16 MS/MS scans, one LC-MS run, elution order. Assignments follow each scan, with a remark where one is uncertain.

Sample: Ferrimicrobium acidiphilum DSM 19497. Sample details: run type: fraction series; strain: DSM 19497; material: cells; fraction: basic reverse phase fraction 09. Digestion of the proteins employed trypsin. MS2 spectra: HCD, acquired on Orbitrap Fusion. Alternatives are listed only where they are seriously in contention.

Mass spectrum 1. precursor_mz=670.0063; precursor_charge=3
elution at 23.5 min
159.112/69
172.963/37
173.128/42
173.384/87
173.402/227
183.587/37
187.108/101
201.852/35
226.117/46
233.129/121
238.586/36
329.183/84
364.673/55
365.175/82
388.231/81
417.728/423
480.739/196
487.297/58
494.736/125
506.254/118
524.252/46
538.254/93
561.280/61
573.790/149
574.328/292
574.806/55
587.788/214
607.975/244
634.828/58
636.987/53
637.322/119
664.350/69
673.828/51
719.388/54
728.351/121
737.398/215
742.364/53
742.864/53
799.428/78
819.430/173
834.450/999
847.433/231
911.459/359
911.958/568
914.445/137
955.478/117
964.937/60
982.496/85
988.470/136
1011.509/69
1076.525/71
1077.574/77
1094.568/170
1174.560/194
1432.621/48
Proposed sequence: VSPQLHHDPYPYSVAAAR
Match confidence: confident
Explained intensity: 66%
Bond coverage: 12 of 17
Species: Ferrimicrobium acidiphilum
Precursor neutral mass: 2006.997 Da
Ion assignments: 834.450 -> y(8); 911.958 -> y(16)^2 M+1; 417.728 -> y(8)^2; 911.459 -> y(16)^2; 574.328 -> y(6); 607.975 -> y(16)^3; 737.398 -> y(7); 587.788 -> b(10)^2; 1174.560 -> b(10); 1094.568 -> y(10); 914.445 -> b(8); 728.351 -> PQLHHD internal; 637.322 -> y(17)^3 M+1; 506.254 -> b(9)^2; 187.108 -> b(2); 329.183 -> SVAA internal; 388.231 -> y(4); 799.428 -> b(7); 159.112 -> a(2); 1011.509 -> b(9); 487.297 -> y(5); 719.388 -> y(7)-H2O; 742.864 -> y(13)^2 M+1; 742.364 -> y(13)^2; 636.987 -> y(17)^3; 673.828 -> y(12)^2; 226.117 -> PQ internal

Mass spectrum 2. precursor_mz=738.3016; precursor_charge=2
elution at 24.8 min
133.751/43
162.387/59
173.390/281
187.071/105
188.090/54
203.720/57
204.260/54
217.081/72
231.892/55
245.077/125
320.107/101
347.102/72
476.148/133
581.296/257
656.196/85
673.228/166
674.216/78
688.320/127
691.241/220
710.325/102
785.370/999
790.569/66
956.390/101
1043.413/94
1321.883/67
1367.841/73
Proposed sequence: C[+57.0215]DAETNPPASIDEG
Match confidence: confident
Explained intensity: 73%
Bond coverage: 7 of 13
Species: Ferrimicrobium acidiphilum
Precursor neutral mass: 1474.589 Da
Ion assignments: 785.370 -> y(8); 581.296 -> PPASID internal; 691.241 -> b(6); 673.228 -> b(6)-H2O; 476.148 -> b(4); 688.320 -> y(7); 245.077 -> DE internal; 187.071 -> y(2)-H2O; 320.107 -> y(3); 956.390 -> b(9); 1043.413 -> b(10); 674.216 -> b(6)-NH3; 347.102 -> b(3); 217.081 -> DE-CO internal

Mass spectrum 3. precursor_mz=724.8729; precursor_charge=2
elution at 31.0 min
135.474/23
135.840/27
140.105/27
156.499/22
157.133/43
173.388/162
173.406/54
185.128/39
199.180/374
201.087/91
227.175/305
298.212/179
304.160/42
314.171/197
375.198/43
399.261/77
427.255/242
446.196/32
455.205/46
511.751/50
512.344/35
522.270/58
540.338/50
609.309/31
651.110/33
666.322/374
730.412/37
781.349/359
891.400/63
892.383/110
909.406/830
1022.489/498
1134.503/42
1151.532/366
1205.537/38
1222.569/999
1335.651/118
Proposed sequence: ILAEIQDGSFARE
Match confidence: confident
Explained intensity: 93%
Bond coverage: 10 of 12
Species: Ferrimicrobium acidiphilum
Precursor neutral mass: 1447.731 Da
Ion assignments: 1222.569 -> y(11); 909.406 -> y(8); 1022.489 -> y(9); 199.180 -> a(2); 666.322 -> y(6); 1151.532 -> y(10); 781.349 -> y(7); 227.175 -> b(2); 427.255 -> b(4); 314.171 -> LAE internal; 298.212 -> b(3); 1335.651 -> y(12); 892.383 -> y(8)-NH3; 201.087 -> AE internal; 399.261 -> a(4); 891.400 -> y(8)-H2O; 522.270 -> y(4); 540.338 -> b(5); 511.751 -> y(9)^2; 455.205 -> y(8)^2; 375.198 -> y(3); 157.133 -> LA-CO internal; 304.160 -> y(2); 1134.503 -> y(10)-NH3; 185.128 -> LA internal; 1205.537 -> y(11)-NH3; 512.344 -> a(5)

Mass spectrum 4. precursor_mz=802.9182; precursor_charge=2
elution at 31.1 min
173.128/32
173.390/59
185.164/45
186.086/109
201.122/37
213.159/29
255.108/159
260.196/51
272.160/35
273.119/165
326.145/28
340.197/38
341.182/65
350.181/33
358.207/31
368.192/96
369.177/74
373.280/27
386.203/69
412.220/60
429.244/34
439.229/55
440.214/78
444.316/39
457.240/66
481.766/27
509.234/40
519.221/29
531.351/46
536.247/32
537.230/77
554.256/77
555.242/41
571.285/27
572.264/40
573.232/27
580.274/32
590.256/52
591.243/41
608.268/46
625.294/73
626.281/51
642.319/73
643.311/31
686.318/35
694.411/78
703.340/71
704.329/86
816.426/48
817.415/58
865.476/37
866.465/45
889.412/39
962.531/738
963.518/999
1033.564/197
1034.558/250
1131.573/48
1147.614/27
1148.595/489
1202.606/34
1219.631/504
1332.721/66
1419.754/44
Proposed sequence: ANSLAN[+0.9840]APGNYSAIIK
Match confidence: leaning
Close rivals: ANSLANAPGN[+0.9840]YSAIIK - doubtful
Localization is not certain.
Species: Ferrimicrobium acidiphilum
Precursor neutral mass: 1603.822 Da
Ion assignments for the leading candidate: 962.531 -> y(9); 1219.631 -> y(12); 1148.595 -> y(11); 1033.564 -> y(10); 273.119 -> b(3); 255.108 -> b(3)-H2O; 186.086 -> b(2); 368.192 -> b(4)-H2O; 694.411 -> y(6); 440.214 -> b(5)-NH3; 554.256 -> b(6)-H2O; 369.177 -> b(4)-NH3; 625.294 -> b(7)-H2O; 386.203 -> b(4); 457.240 -> b(5); 1332.721 -> y(13); 439.229 -> b(5)-H2O; 590.256 -> PGNYSA internal; 626.281 -> b(7)-NH3; 260.196 -> y(2); 1131.573 -> y(11)-NH3; 531.351 -> y(5); 1419.754 -> y(14); 555.242 -> b(6)-NH3; 572.264 -> b(6); 444.316 -> y(4); 201.122 -> SL internal; 865.476 -> y(8); 272.160 -> SLA internal; 429.244 -> a(5); 1202.606 -> y(12)-NH3; 173.128 -> SL-CO internal; 358.207 -> a(4); 643.311 -> b(7); 519.221 -> PGNYS internal; 481.766 -> y(9)^2; 373.280 -> y(3)

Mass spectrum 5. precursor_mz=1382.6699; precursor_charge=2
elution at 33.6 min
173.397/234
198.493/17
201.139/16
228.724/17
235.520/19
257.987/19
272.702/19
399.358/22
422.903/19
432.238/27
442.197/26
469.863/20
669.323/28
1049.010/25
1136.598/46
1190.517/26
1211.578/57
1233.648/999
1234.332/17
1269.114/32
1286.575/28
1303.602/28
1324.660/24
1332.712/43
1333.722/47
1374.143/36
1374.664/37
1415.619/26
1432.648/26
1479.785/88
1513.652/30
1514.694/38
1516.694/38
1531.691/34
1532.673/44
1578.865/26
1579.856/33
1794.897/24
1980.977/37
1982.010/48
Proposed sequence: VENPAGTN[+0.9840]GQ[+0.9840]SEVFVPPSGHVAGVWAR
Match confidence: fairly confident
Explained intensity: 68%
Bond coverage: 10 of 26
Species: Ferrimicrobium acidiphilum
Precursor neutral mass: 2763.325 Da
Ion assignments: 1233.648 -> y(12); 1479.785 -> y(14); 1211.578 -> y(24)^2; 1333.722 -> y(13) M+1; 1136.598 -> y(11); 1332.712 -> y(13); 1514.694 -> b(15)-NH3; 1980.977 -> y(19); 1374.143 -> prec-NH3^2; 1531.691 -> b(15); 1579.856 -> y(15) M+1; 1513.652 -> b(15)-H2O; 669.323 -> b(7); 432.238 -> y(3); 1432.648 -> b(14); 1578.865 -> y(15); 1415.619 -> b(14)-NH3; 1794.897 -> y(17)

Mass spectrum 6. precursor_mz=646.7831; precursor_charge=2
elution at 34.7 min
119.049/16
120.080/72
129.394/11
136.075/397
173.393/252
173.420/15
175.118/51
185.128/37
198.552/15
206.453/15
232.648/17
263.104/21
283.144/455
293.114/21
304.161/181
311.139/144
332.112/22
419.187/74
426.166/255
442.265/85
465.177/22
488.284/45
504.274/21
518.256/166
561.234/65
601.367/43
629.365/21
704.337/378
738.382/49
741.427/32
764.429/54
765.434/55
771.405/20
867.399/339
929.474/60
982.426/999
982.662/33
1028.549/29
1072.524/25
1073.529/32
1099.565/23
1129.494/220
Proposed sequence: YFDYWVN[+0.9840]ER
Match confidence: confident
Explained intensity: 77%
Bond coverage: 8 of 8
Species: Ferrimicrobium acidiphilum
Precursor neutral mass: 1291.552 Da
Ion assignments: 982.426 -> y(7); 283.144 -> a(2); 136.075 -> immonium Y; 704.337 -> y(5); 867.399 -> y(6); 426.166 -> b(3); 1129.494 -> y(8); 304.161 -> y(2); 518.256 -> y(4); 311.139 -> b(2); 419.187 -> y(3); 120.080 -> immonium F; 175.118 -> y(1); 465.177 -> DYW internal; 263.104 -> FD internal

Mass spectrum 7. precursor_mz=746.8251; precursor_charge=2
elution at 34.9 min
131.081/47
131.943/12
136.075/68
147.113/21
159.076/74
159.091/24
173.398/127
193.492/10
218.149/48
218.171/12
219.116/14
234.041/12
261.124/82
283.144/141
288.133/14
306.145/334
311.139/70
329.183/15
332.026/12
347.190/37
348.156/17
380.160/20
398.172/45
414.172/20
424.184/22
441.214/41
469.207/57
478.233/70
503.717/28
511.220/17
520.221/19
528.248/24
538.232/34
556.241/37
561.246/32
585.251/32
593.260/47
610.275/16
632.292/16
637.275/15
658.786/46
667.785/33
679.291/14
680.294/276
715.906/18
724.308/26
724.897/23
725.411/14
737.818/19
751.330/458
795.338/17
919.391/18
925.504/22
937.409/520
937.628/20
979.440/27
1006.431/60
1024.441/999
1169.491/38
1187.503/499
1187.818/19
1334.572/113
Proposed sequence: SAFYSWASN[+0.9840]MEAK
Match confidence: confident
Explained intensity: 88%
Bond coverage: 11 of 12
Species: Ferrimicrobium acidiphilum
Precursor neutral mass: 1491.636 Da
Ion assignments: 1024.441 -> y(9); 937.409 -> y(8); 1187.503 -> y(10); 751.330 -> y(7); 306.145 -> b(3); 680.294 -> y(6); 283.144 -> FY-CO internal; 1334.572 -> y(11); 159.076 -> b(2); 311.139 -> FY internal; 478.233 -> y(4); 136.075 -> immonium Y; 1006.431 -> y(9)-H2O; 469.207 -> b(4); 218.149 -> y(2); 593.260 -> y(5); 131.081 -> a(2); 658.786 -> y(11)-H2O^2; 398.172 -> FYS internal; 441.214 -> a(4); 1169.491 -> y(10)-H2O; 556.241 -> b(5); 347.190 -> y(3); 538.232 -> b(5)-H2O; 667.785 -> y(11)^2; 585.251 -> y(10)-H2O^2; 503.717 -> y(9)-H2O^2; 724.308 -> b(6)-H2O; 159.091 -> immonium W; 528.248 -> a(5); 147.113 -> y(1); 380.160 -> FYS-H2O internal; 737.818 -> prec-H2O^2; 919.391 -> y(8)-H2O; 329.183 -> y(3)-H2O; 288.133 -> b(3)-H2O

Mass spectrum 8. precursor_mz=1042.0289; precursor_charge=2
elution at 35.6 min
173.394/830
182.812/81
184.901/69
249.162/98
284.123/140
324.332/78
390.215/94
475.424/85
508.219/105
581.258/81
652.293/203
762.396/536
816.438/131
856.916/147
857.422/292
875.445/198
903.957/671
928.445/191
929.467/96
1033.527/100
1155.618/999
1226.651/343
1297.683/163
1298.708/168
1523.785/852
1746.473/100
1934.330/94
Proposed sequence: YIGPEPEAAPLEQQGLGWK
Match confidence: fairly confident
Explained intensity: 64%
Bond coverage: 8 of 18
Species: Ferrimicrobium acidiphilum
Precursor neutral mass: 2082.043 Da
Ion assignments: 1155.618 -> y(10); 1523.785 -> y(14); 903.957 -> y(17)^2; 762.396 -> y(14)^2; 1226.651 -> y(11); 875.445 -> y(16)^2; 928.445 -> b(9); 1297.683 -> y(12); 284.123 -> GPE internal; 816.438 -> y(7); 249.162 -> a(2); 390.215 -> y(3)

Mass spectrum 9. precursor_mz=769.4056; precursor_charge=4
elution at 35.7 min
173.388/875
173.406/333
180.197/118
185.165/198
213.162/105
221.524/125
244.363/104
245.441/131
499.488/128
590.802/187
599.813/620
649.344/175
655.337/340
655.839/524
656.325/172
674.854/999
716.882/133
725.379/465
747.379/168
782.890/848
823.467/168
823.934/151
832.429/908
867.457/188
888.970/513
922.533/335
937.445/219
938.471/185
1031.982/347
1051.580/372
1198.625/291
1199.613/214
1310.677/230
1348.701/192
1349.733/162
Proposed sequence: VIVREPEVEM[+15.9949]VLVDTPGLDVGHDQLAAR as its M+1 isotope
Match confidence: fairly confident
Explained intensity: 58%
Bond coverage: 11 of 27
Species: Ferrimicrobium acidiphilum
Precursor neutral mass: 3073.593 Da (M+1 peak)
Ion assignments: 674.854 -> y(13)^2; 832.429 -> y(16)^2; 782.890 -> y(15)^2; 599.813 -> b(10)^2; 888.970 -> y(17)^2; 725.379 -> y(14)^2; 1051.580 -> b(9); 922.533 -> b(8); 1198.625 -> b(10); 185.165 -> a(2); 1348.701 -> y(13); 867.457 -> y(8); 590.802 -> b(10)-H2O^2; 649.344 -> b(11)^2; 823.467 -> b(7); 213.162 -> b(2)

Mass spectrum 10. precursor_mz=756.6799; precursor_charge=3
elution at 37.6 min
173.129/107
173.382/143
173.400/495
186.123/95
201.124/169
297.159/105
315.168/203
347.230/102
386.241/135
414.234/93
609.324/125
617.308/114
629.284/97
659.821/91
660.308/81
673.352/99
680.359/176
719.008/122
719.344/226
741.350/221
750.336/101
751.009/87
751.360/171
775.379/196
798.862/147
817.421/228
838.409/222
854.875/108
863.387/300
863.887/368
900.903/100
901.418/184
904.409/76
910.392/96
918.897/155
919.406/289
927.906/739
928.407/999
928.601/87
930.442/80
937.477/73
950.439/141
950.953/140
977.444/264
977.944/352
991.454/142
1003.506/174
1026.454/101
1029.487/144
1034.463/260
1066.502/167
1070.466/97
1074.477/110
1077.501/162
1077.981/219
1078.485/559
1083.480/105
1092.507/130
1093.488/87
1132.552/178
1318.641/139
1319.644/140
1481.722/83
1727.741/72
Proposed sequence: LSNVEEDYWEWHAFDTVK
Match confidence: confident
Explained intensity: 57%
Bond coverage: 14 of 17
Species: Ferrimicrobium acidiphilum
Precursor neutral mass: 2267.018 Da
Ion assignments: 928.407 -> y(14)^2 M+1; 927.906 -> y(14)^2; 863.887 -> y(13)^2 M+1; 977.944 -> y(15)^2 M+1; 863.387 -> y(13)^2; 919.406 -> y(14)-NH3^2; 977.444 -> y(15)^2; 1034.463 -> y(16)^2; 817.421 -> y(7); 741.350 -> y(11)^2; 1077.981 -> y(17)^2; 315.168 -> b(3); 1132.552 -> y(9); 680.359 -> y(6); 1003.506 -> y(8); 201.124 -> b(2); 918.897 -> y(14)-H2O^2; 798.862 -> y(12)^2; 1319.644 -> y(10) M+1; 1318.641 -> y(10); 386.241 -> a(4); 609.324 -> y(5); 854.875 -> y(13)-NH3^2; 173.129 -> a(2); 297.159 -> b(3)-H2O; 347.230 -> y(3); 414.234 -> b(4); 659.821 -> y(10)^2; 751.009 -> prec-NH3^3

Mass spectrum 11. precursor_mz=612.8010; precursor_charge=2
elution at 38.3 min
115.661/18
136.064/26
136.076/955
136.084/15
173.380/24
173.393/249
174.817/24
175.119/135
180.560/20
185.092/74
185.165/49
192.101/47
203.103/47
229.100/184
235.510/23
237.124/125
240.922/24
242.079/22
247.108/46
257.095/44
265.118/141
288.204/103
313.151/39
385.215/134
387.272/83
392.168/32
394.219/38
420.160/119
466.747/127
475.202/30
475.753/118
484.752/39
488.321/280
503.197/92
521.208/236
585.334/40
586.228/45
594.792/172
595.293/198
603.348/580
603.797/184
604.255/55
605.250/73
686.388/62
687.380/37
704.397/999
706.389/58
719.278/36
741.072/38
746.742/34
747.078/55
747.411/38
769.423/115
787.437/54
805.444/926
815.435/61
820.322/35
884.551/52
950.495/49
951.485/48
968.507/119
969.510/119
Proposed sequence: C[+39.9949]IYTTDTVLR
Match confidence: leaning
Precursor neutral mass: 1223.587 Da
Ion assignments: 704.397 -> y(6); 136.076 -> immonium Y; 805.444 -> y(7); 603.348 -> y(5); 488.321 -> y(4); 521.208 -> b(4); 603.797 -> prec-H2O^2; 229.100 -> a(2); 265.118 -> YT internal; 175.119 -> y(1); 237.124 -> YT-CO internal; 969.510 -> y(8) M+1; 420.160 -> b(3); 968.507 -> y(8); 475.753 -> y(8)-H2O^2; 288.204 -> y(2); 503.197 -> b(4)-H2O; 387.272 -> y(3); 185.092 -> TT-H2O internal; 686.388 -> y(6)-H2O; 787.437 -> y(7)-H2O; 950.495 -> y(8)-H2O; 951.485 -> y(8)-NH3; 203.103 -> TT internal; 247.108 -> YT-H2O internal; 257.095 -> b(2); 585.334 -> y(5)-H2O; 394.219 -> y(7)-H2O^2; 719.278 -> b(6)-H2O; 820.322 -> b(7)-H2O; 392.168 -> a(3)

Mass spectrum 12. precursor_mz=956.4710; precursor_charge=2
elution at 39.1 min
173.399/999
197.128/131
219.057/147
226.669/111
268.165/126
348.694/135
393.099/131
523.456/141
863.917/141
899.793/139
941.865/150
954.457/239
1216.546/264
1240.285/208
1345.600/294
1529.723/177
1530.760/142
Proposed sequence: SVPVAIEDFDLSTAYER
Match confidence: fairly confident
Explained intensity: 30%
Bond coverage: 4 of 16
Species: Ferrimicrobium acidiphilum
Precursor neutral mass: 1910.927 Da
Ion assignments: 1345.600 -> y(11); 1216.546 -> y(10); 954.457 -> y(8); 1529.723 -> y(13); 268.165 -> PVA internal

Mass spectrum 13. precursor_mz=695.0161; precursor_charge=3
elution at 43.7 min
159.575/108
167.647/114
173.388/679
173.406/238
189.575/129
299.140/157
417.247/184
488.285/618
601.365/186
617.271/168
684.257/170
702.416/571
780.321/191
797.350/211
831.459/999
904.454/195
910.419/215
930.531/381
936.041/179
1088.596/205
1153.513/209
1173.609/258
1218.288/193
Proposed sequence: YYGGN[+0.9840]QIIDQVETLAIER
Match confidence: tentative
Close rivals: YYGGNQ[+0.9840]IIDQVETLAIER - doubtful
Localization is not certain.
Species: Ferrimicrobium acidiphilum
Precursor neutral mass: 2082.026 Da
Ion assignments for the leading candidate: 831.459 -> y(7); 488.285 -> y(4); 702.416 -> y(6); 930.531 -> y(8); 1173.609 -> y(10); 910.419 -> b(8); 797.350 -> b(7); 1153.513 -> b(10); 780.321 -> b(7)-NH3; 601.365 -> y(5); 417.247 -> y(3); 684.257 -> b(6); 299.140 -> a(2)

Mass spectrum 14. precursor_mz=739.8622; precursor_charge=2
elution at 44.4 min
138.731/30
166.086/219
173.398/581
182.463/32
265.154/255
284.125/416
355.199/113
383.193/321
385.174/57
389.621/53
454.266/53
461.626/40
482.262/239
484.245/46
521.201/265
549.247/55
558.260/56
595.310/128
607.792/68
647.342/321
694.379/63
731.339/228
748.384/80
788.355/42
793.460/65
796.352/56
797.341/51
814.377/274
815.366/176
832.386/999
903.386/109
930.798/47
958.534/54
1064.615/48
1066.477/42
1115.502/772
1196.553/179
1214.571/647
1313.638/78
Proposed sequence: FSNGDPLTPADVVF
Match confidence: fairly confident
Explained intensity: 78%
Bond coverage: 6 of 13
Species: Ferrimicrobium acidiphilum
Precursor neutral mass: 1477.710 Da
Ion assignments: 832.386 -> b(8); 1115.502 -> b(11); 1214.571 -> b(12); 284.125 -> PAD internal; 647.342 -> y(6); 383.193 -> GDPL internal; 814.377 -> b(8)-H2O; 521.201 -> b(5); 265.154 -> y(2); 482.262 -> PADVV internal; 731.339 -> b(7); 166.086 -> y(1); 1196.553 -> b(12)-H2O; 815.366 -> b(8)-NH3; 595.310 -> PLTPAD internal; 748.384 -> y(7); 1313.638 -> b(13); 385.174 -> TPAD internal; 958.534 -> y(9)

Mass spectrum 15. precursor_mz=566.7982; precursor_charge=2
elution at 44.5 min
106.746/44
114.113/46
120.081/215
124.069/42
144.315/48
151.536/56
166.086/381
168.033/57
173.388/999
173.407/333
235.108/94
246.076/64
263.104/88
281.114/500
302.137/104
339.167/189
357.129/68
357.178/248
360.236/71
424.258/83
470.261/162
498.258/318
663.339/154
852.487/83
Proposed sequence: EINLPVSVDF
Match confidence: fairly confident
Explained intensity: 57%
Bond coverage: 4 of 9
Species: Ferrimicrobium acidiphilum
Precursor neutral mass: 1131.582 Da
Ion assignments: 281.114 -> y(2); 166.086 -> y(1); 498.258 -> PVSVD internal; 357.178 -> b(3); 120.081 -> immonium F; 339.167 -> b(3)-H2O; 470.261 -> b(4); 663.339 -> y(6); 302.137 -> SVD internal; 263.104 -> y(2)-H2O; 852.487 -> b(8); 424.258 -> NLPV internal

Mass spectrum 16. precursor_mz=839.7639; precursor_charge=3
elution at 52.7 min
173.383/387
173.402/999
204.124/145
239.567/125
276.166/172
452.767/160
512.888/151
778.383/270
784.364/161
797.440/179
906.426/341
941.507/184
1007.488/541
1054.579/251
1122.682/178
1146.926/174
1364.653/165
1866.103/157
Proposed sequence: VVGTN[+0.9840]GVVVDLVEDLTQEEMLTR
Match confidence: fairly confident
Explained intensity: 41%
Bond coverage: 7 of 22
Species: Ferrimicrobium acidiphilum
Precursor neutral mass: 2516.270 Da
Ion assignments: 1007.488 -> y(8); 906.426 -> y(7); 778.383 -> y(6); 1054.579 -> b(11); 941.507 -> b(10); 276.166 -> y(2); 1364.653 -> y(11)